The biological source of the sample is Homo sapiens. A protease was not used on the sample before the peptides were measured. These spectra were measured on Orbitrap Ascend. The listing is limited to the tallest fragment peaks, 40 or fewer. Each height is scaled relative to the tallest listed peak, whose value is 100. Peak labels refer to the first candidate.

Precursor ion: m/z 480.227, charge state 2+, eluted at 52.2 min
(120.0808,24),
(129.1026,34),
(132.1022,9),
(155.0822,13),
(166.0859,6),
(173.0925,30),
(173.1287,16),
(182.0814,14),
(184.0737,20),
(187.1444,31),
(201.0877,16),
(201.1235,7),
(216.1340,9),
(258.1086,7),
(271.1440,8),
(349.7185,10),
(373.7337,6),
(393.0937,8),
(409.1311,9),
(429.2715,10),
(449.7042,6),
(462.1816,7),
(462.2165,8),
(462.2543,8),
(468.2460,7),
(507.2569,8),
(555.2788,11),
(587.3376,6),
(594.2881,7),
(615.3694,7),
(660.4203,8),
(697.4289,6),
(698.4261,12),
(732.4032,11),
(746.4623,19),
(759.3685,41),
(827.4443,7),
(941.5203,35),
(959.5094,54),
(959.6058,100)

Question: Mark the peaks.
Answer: 166.0859: y1 +F | 468.2460: y4 +SKS | 555.2788: y5 +S | 759.3685: y7 +GF | 201.0877: b2 +AE | 258.1086: b3 +G | 173.0925: a2 | 120.0808: imm. F

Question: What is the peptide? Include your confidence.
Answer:
* AEGFSSKSF - very strong

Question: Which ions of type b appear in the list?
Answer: b2 and b3.

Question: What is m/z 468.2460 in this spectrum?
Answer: m/z 468.2460 is labelled y4, which refers to the last 4 residues (SKSF), charge 1+.

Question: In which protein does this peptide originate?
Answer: Actin remodeling regulator NHS (NHS, Q6T4R5), residues 1585 to 1593.

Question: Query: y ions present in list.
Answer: y1, y4, y5 and y7.